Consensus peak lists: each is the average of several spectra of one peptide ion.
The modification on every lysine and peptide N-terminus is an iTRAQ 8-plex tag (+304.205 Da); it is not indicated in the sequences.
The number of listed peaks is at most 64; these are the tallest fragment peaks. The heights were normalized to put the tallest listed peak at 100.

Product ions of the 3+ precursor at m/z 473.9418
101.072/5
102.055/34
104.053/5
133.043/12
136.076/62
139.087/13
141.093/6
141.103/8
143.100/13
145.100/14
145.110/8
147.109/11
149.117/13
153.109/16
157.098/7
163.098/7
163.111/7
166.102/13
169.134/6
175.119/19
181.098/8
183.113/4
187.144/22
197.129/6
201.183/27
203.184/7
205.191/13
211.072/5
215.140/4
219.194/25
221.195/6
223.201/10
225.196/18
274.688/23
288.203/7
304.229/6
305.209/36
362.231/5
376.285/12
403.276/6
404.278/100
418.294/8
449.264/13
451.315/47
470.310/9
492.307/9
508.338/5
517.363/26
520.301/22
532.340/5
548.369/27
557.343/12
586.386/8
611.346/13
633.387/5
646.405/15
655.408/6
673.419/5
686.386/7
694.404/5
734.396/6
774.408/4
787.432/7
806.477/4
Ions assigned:
* 175.119 = y1
* 470.310 = y4
* 557.343 = y5
* 686.386 = y6
* 787.432 = y7
* 449.264 = b2
* 520.301 = b3
* 633.387 = b4
* 492.307 = a3
* 102.055 = E immonium
* 305.209 = whole tag
Matches:
  SGALTESPVVR (90%)
Modified residues: only the fixed ones
Molecular formula: C54[13C]7H106N17[15N]O20
Bonds covered: 7 of 10
Protein match: Putative NAD(P)H nitroreductase YdjA (ydjA, P0ACY1)
Location: 133-143
Protein's organism: Escherichia coli

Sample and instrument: The biological material was derived from Escherichia coli. Fragmentation = HCD.